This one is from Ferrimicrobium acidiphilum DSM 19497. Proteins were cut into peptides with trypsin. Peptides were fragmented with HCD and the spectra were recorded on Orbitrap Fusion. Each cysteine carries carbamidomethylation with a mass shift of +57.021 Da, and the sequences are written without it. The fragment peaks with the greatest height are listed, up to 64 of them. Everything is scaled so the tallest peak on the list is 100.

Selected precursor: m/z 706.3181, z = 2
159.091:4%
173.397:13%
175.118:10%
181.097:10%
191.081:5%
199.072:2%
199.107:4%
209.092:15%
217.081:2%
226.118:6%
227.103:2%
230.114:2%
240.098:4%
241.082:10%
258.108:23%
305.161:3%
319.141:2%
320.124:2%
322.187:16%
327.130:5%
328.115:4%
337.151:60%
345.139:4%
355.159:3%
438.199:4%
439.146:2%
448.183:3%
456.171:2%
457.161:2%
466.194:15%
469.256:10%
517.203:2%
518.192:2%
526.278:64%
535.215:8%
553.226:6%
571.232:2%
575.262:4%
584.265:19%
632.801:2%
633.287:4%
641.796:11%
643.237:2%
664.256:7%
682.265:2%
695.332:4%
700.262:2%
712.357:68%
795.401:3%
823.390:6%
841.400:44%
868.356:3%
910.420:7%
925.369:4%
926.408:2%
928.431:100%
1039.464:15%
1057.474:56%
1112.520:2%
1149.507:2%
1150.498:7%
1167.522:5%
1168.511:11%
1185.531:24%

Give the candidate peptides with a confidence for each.
EPQESEWGFFR
Confidence: high

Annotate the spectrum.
{"928.431": "y7", "712.357": "y5", "526.278": "y4", "337.151": "b3-H2O", "1057.474": "y8", "841.400": "y6", "1185.531": "y9", "258.108": "internal QE", "584.265": "y9-H2O 2+", "322.187": "y2", "466.194": "b4-H2O", "1039.464": "y8-H2O", "209.092": "b2-H2O", "1168.511": "y9-NH3", "641.796": "y10 2+", "469.256": "y3", "175.118": "y1", "910.420": "y7-H2O", "553.226": "b5-H2O", "823.390": "y6-H2O", "226.118": "internal PQ", "327.130": "internal QES-H2O", "1167.522": "y9-H2O", "925.369": "b8-H2O", "199.107": "a2", "240.098": "internal QE-H2O", "345.139": "internal QES", "159.091": "imm. W", "633.287": "y10-NH3 2+", "695.332": "y5-NH3", "305.161": "y2-NH3", "355.159": "b3", "230.114": "internal QE-CO", "682.265": "b6-H2O", "217.081": "internal ES", "571.232": "b5", "199.072": "internal ES-H2O", "227.103": "b2"}

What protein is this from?
Alanine dehydrogenase 1 (ald, A0A0D8FYF4), residues 77 to 87.

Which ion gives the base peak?
At m/z 928.431 the ion is y7, which denotes the last 7 residues (SEWGFFR), charge 1+.

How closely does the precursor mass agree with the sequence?
The deviation from the calculated m/z of 706.3175 is +0.9 ppm.

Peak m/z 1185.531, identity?
The peak at m/z 1185.531 is assigned to y9, which represents the last 9 residues (QESEWGFFR), charge 1+.